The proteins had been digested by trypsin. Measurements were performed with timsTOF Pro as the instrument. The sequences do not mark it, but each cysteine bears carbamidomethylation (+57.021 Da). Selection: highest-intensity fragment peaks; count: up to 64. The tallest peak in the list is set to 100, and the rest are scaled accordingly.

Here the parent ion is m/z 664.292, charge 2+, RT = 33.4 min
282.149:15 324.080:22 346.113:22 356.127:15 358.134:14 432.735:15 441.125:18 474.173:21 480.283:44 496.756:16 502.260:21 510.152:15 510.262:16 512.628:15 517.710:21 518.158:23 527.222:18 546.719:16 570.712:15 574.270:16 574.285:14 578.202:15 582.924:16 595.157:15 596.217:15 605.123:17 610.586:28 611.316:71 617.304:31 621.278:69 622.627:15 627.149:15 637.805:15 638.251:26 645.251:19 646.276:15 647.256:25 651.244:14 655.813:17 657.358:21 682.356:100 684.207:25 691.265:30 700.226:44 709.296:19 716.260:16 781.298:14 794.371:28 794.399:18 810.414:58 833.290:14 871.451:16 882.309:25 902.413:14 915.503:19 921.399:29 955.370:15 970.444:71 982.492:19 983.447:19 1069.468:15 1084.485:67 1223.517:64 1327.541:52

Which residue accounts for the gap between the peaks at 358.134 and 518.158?
The spacing comes out at 160.024. That corresponds to cysteine (C) with carbamidomethylation, residue mass 160.031.

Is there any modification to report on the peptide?
Nope.

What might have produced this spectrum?
* NENCQAMSFVK - confident

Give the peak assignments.
y4 = 480.283, y5 +M = 611.316, y6 +A = 682.356, y7 +Q = 810.414, y8 +C = 970.444, y9 +N = 1084.485, b3 +NEN = 358.134, b4 +C = 518.158, b6-17 = 700.226, int(NCQA) = 474.173

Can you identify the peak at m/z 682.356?
Ion: y6. m/z: 682.356. Corresponds to the last 6 residues (AMSFVK), charge 1+.

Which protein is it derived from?
LOW QUALITY PROTEIN: apolipoprotein Bb, tandem duplicate 1 (apobb.1, A0A6P6RLQ1, Carassius auratus), residues 566 to 576.

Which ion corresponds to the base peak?
m/z 682.356 represents y6, namely the last 6 residues (AMSFVK), charge 1+.